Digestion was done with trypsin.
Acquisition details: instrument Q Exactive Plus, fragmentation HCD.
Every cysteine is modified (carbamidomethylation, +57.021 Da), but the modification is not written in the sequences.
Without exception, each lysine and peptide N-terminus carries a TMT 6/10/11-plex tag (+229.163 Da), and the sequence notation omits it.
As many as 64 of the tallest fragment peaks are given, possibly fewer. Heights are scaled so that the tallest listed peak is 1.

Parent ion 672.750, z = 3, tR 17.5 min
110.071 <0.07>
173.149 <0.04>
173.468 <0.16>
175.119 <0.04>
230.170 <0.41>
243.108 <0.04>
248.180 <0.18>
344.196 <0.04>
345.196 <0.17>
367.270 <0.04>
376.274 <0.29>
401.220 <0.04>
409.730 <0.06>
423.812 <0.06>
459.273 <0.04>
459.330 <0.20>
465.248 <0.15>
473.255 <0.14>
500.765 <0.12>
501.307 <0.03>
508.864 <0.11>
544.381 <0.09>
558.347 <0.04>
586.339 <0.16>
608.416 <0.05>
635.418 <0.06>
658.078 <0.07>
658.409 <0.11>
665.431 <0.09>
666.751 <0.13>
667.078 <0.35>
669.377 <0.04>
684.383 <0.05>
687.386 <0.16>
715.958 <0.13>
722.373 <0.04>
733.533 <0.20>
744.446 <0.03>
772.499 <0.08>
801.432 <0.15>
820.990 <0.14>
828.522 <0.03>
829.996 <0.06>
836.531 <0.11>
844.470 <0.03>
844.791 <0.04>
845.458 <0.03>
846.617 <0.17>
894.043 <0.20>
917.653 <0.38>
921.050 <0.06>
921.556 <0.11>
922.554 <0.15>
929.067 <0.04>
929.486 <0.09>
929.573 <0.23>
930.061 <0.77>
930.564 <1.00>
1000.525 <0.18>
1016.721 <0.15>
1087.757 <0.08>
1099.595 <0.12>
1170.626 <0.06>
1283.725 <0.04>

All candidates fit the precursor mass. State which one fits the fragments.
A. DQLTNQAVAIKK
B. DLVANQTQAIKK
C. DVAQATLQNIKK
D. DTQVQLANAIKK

Answer: A (DQLTNQAVAIKK). The counts of b and y ions that match are 26 for A, 13 for B, 10 for C and 15 for D.

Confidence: 0.99
Labelled peaks: whole tag 230.170 | internal NQ 243.108 | b1 345.196 | y2++ 367.270 | y1 376.274 | y3++ 423.812 | y4++ 459.330 | b2 473.255 | y5++ 508.864 | y6++ 544.381 | a3 558.347 | b3 586.339 | y7++ 608.416 | y8++ 665.431 | precursor-H2O+++ 666.751 | precursor-NH3+++ 667.078 | b4-H2O 669.377 | b4 687.386 | y9++ 715.958 | y2 733.533 | y10++ 772.499 | b5 801.432 | b11++ 820.990 | y11++ 836.531 | y3 846.617 | y4 917.653 | b6 929.486 | b7 1000.525 | y5 1016.721 | y6 1087.757 | b8 1099.595 | b9 1170.626